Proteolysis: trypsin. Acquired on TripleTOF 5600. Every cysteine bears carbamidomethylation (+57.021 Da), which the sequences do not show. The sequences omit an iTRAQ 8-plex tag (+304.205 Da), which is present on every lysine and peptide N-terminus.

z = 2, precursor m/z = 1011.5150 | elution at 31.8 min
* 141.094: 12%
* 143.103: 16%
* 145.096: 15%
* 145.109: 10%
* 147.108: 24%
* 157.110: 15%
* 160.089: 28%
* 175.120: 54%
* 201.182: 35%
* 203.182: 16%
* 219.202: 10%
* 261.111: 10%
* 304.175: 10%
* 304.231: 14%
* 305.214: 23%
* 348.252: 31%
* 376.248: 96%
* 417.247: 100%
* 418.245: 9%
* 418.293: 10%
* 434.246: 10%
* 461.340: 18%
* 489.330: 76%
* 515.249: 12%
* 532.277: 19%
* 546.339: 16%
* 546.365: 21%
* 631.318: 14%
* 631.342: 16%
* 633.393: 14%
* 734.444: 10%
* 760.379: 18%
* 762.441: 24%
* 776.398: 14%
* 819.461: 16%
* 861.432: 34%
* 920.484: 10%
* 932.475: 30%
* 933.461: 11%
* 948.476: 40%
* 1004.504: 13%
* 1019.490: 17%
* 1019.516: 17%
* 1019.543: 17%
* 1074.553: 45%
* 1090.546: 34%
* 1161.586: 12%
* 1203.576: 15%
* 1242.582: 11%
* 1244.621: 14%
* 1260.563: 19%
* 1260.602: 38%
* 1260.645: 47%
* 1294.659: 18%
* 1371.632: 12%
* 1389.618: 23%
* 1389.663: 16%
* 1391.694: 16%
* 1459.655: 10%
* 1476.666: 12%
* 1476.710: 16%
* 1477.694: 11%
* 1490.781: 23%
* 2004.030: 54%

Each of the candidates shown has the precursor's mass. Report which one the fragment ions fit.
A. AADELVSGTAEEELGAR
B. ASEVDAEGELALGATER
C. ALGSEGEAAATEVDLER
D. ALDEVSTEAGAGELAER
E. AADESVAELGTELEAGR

Answer: C
Matching b and y ions: 2 for A, 2 for B, 23 for C, 3 for D and 4 for E.

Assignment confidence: confident, 99%
Fragment assignments: y1-H2O at 157.110 | y1 at 175.120 | whole tag at 305.214 | a1 at 348.252 | b1 at 376.248 | y3 at 417.247 | a2 at 461.340 | b2 at 489.330 | y4-NH3 at 515.249 | y4 at 532.277 | b3 at 546.365 | y5 at 631.342 | b4 at 633.393 | y6 at 760.379 | b5 at 762.441 | b6 at 819.461 | y7 at 861.432 | y8 at 932.475 | b7 at 948.476 | b8 at 1019.543 | y10 at 1074.553 | b10 at 1161.586 | y11 at 1203.576 | y12-H2O at 1242.582 | b11-H2O at 1244.621 | y12 at 1260.602 | y13-H2O at 1371.632 | y13 at 1389.663 | b12 at 1391.694 | y14-NH3 at 1459.655 | y14 at 1476.666 | b13 at 1490.781